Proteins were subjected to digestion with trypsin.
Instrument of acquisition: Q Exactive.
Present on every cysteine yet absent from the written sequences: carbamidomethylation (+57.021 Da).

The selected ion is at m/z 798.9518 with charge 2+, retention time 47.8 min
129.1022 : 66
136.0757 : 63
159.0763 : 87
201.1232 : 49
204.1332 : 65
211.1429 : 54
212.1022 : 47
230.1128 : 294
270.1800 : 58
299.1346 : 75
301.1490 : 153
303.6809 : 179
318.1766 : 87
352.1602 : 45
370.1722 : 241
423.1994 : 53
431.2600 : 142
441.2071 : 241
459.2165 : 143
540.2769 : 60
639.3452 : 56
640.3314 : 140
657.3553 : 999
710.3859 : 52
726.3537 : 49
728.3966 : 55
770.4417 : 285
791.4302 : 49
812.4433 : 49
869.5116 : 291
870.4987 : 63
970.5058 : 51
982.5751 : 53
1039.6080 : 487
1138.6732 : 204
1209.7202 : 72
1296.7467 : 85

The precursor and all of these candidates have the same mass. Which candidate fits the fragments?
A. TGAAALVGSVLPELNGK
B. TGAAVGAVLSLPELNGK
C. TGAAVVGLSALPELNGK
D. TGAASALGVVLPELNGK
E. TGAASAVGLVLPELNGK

Option E: TGAASAVGLVLPELNGK.

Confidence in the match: near certain, 99%
Fragment matches: y1-H2O = 129.1022; b2 = 159.0763; y2 = 204.1332; int LP = 211.1429; b3-H2O = 212.1022; b3 = 230.1128; int VGL = 270.1800; b4 = 301.1490; y3 = 318.1766; b5-H2O = 370.1722; y4 = 431.2600; b6-H2O = 441.2071; b6 = 459.2165; b7-H2O = 540.2769; y6-H2O = 639.3452; y6-NH3 = 640.3314; y6 = 657.3553; b9-H2O = 710.3859; b9 = 728.3966; y7 = 770.4417; y8 = 869.5116; y9 = 982.5751; y10 = 1039.6080; y11 = 1138.6732; y12 = 1209.7202; y13 = 1296.7467